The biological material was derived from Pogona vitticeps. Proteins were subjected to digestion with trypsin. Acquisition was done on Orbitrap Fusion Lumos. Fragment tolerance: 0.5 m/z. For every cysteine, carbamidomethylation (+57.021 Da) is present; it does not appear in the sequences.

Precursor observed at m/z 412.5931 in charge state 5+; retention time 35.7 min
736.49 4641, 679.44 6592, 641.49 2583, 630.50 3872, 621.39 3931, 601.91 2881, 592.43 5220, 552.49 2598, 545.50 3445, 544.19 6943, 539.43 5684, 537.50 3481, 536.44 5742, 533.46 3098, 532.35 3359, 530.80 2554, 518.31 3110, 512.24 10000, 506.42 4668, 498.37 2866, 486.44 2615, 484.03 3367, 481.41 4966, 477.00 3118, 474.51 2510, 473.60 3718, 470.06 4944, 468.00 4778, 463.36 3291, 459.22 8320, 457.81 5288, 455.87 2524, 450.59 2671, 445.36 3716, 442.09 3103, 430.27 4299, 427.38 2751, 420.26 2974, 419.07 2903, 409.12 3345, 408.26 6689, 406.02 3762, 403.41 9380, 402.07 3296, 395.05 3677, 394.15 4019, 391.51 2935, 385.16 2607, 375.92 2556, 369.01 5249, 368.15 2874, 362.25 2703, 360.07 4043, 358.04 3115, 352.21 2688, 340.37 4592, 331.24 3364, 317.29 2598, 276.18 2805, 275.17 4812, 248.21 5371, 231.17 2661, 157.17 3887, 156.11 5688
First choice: TGTCGYCGLQFKQKHHH
Posterior probability: 99%
Modified residues: only the fixed ones | Error: -1.0 ppm | Bond coverage: 5 of 16 | Source protein: NADH dehydrogenase [ubiquinone] iron-sulfur protein 6, mitochondrial (NDUFS6, A0A6J0TWA4) | Protein positions: 117-133 | Organism: Pogona vitticeps | Observed mass: 2057.929 Da
Peak identities:
156.11,y(1)
430.27,y(3)
630.50,y(10) 2+
545.50,y(8) 2+
420.26,b(4) or b(8)-H2O 2+
601.91,y(9) 2+